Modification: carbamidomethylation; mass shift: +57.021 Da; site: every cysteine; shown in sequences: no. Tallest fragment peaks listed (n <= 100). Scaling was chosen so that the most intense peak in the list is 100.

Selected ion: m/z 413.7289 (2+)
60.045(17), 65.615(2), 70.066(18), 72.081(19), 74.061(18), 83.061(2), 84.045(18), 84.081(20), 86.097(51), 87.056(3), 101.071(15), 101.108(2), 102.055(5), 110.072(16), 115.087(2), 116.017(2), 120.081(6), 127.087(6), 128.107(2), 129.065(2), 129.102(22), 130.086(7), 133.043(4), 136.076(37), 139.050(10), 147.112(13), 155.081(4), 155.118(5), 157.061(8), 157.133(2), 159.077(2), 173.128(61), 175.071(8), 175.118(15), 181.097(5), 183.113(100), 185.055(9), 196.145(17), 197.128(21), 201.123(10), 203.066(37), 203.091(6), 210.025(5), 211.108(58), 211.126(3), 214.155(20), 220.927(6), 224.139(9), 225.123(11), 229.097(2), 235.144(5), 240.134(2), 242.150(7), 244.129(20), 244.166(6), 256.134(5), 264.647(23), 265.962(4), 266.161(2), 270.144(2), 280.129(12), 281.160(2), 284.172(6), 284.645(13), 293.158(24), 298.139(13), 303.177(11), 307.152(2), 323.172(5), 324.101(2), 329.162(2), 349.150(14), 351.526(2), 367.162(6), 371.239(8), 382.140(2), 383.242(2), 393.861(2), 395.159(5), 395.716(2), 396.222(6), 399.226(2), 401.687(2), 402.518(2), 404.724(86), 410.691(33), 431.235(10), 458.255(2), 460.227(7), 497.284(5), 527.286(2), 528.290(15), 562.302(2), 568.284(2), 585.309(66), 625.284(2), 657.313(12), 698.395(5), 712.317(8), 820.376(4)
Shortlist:
1. QLGPQQR | 99%
Modifications: none
Molecular formula: C34H59N13O11
Calculated monoisotopic mass: 825.4457 Da
Precursor error: -3.0 ppm
Protein match: Zinc finger protein 251 (ZNF251, Q9BRH9)
Residues: 31-37
Neutral mass: 825.443 Da
Order not fixed by the main ion series: none
Labelled peaks: 175.118 y1; 303.177 y2; 431.235 y3; 528.290 y4; 264.647 y4++; 585.309 y5; 293.158 y5++; 698.395 y6; 242.150 b2; 396.222 b4; 256.134 y4-NH3++; 568.284 y5-NH3; 284.645 y5-NH3++; 224.139 b2-H2O; 225.123 b2-NH3; 281.160 b3-H2O; 101.071 a1; 214.155 a2; 404.724 parent-H2O++; 70.066 P immonium; 84.045 Q-NH3 immonium; 86.097 L/I immonium

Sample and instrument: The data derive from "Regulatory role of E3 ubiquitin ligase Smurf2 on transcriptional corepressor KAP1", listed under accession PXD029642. Material from Homo sapiens was analysed. Recorded for this sample: strain: HEK293T; material: cells; genotype: FLAG-KAP1 overexpression. Protease: trypsin. Instrument: Q Exactive; fragmentation: HCD.